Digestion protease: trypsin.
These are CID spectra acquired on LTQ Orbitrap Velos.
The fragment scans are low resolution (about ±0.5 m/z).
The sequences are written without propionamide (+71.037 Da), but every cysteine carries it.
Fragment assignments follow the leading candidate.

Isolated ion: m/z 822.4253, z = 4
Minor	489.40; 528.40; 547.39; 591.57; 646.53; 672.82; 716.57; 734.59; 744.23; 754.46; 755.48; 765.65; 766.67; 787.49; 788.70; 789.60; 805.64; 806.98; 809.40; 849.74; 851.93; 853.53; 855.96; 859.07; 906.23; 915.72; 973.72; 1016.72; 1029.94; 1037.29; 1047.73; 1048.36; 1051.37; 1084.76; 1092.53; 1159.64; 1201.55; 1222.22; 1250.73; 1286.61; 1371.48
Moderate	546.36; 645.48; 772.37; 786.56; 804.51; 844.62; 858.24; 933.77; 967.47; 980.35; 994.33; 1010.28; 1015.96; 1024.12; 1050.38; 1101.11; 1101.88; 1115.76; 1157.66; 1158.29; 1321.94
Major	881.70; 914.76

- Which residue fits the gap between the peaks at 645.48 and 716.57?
  Observed 71.09, residue mass 71.04, matched to alanine (A).

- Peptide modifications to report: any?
  None to report.

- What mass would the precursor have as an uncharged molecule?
  Result 3285.672 Da; calc: (m/z − 1.00728) × 4.

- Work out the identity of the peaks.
  489.40	y5
546.36	y6 +G
645.48	y7 +V
716.57	y8 +A
844.62	y9 +Q
973.72	y10 +E
765.65	y15++
1115.76	y22++
1015.96	y28+++
1037.29	b18++
1101.11	b19++ +K
1157.66	b20++ +I
1222.22	b21++ +E
1286.61	b22++ +Q
1321.94	b23++ +A
881.70	b23+++
1371.48	b24++ +V
528.40	y6-H2O
547.39	y6 13C
646.53	y7 13C

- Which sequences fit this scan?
  1. LQYEFFTQTATQLADSVEKIEQAVGTGLAK (prob. 0.99)